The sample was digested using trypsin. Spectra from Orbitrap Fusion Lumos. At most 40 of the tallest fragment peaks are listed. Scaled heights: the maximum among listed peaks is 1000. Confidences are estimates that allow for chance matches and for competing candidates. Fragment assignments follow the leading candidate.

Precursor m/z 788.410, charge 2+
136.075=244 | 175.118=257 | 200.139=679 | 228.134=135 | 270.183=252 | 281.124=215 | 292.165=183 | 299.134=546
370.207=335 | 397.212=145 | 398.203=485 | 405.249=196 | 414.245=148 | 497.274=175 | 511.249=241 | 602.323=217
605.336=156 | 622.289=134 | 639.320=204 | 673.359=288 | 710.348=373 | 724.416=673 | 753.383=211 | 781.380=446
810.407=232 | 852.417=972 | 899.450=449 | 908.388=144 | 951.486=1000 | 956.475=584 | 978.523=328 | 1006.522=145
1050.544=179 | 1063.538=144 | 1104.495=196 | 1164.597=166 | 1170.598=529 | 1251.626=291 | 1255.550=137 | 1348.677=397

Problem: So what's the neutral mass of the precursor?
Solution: In daltons, 1574.805, from (m/z − 1.00728) × 2.

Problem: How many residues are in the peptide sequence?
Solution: Length: 15 residues.

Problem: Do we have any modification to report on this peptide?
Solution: None.

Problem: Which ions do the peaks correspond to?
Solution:
y3 +SYK	397.212
y4 +N	511.249
y6 +AQ	710.348
y7 +A	781.380
y8 +A	852.417
y9 +V	951.486
y10 +V	1050.544
y11 +N	1164.597
y12 +S	1251.626
y13 +P	1348.677
b2 +NL	228.134
y2-H2O	292.165
a2	200.139
int. PSN-H2O	281.124
int. PSN	299.134
int. PSNV	398.203
immonium Y	136.075

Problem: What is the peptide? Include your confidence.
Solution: NLPSNVVAAAQNSYK
Estimated confidence: 0.99

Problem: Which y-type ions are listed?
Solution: y3, y4, y6, y7, y8, y9, y10, y11, y12 and y13.

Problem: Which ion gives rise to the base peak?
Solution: At m/z 951.486 the ion is y9, which denotes the last 9 residues (VAAAQNSYK), charge 1+.